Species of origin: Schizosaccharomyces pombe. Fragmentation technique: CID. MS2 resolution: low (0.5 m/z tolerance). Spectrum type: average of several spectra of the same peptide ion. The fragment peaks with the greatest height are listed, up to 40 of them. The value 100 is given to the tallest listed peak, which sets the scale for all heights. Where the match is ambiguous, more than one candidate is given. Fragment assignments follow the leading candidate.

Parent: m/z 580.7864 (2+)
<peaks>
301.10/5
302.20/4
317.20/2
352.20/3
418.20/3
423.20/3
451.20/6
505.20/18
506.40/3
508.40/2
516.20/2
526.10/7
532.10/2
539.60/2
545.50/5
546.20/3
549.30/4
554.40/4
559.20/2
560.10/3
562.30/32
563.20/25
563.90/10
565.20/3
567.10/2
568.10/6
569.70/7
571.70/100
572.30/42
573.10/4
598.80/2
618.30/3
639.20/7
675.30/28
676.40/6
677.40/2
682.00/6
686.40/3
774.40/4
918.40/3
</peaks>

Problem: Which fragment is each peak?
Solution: 571.70 precursor-H2O^2, 675.30 y6, 505.20 y4, 526.10 b6-NH3, 639.20 b7-NH3, 676.40 y6+i, 774.40 y7, 918.40 y9, 618.30 y5, 418.20 y3, 506.40 y4+i

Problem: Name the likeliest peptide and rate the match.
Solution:
#1 QNGSVGLSNER: 0.99

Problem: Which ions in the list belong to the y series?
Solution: y3, y4, y5, y6, y7 and y9.